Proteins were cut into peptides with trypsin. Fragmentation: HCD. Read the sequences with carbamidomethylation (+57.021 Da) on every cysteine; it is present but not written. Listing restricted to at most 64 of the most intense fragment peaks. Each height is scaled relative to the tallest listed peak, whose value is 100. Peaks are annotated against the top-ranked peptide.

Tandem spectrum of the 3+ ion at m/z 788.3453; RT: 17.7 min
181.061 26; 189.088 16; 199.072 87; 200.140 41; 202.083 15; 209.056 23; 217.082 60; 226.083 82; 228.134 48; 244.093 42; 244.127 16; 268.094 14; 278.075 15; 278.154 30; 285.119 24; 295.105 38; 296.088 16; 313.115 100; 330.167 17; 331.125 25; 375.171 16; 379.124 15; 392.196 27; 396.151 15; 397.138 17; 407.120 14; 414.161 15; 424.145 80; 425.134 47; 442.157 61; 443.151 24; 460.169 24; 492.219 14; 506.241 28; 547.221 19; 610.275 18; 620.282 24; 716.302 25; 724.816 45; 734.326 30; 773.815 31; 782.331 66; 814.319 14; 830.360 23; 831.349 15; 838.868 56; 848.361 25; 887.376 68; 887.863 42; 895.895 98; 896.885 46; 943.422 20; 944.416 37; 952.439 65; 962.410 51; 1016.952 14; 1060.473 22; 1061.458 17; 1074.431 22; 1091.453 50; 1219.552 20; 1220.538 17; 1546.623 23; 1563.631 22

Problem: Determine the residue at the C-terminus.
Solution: It is lysine (K).

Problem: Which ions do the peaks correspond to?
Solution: y2 278.154, y3 392.196, y4 506.241, y5 620.282, y6 734.326, y7 848.361, y8 962.410, y9 1091.453, y10 1219.552, y10²⁺ 610.275, y12²⁺ 724.816, y13 1563.631, y13²⁺ 782.331, y14²⁺ 838.868, y15²⁺ 895.895, y16²⁺ 952.439, y17²⁺ 1016.952, y18²⁺ 1060.473, b2 244.093, b3 331.125, b4 460.169, y3-NH3 375.171, y7-NH3 831.349, y9-NH3 1074.431, y12-NH3²⁺ 716.302, y13-NH3 1546.623, y13-NH3²⁺ 773.815, y14-NH3²⁺ 830.360, y15-NH3²⁺ 887.376, y16-H2O²⁺ 943.422, b2-H2O 226.083, b3-H2O 313.115, b4-H2O 442.157, internal SE-CO 189.088, internal SE-H2O 199.072, internal IN-CO 200.140, internal NS 202.083, internal SE 217.082, internal IN 228.134, internal SEI 330.167

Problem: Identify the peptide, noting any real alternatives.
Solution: ENSEINLDNDKENNNNNNMK - confident

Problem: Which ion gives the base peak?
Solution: That peak, m/z 313.115, is b3-H2O: the first 3 residues (ENS), charge 1+ after loss of water.

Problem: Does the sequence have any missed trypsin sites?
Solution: The sequence shows 1: after K11.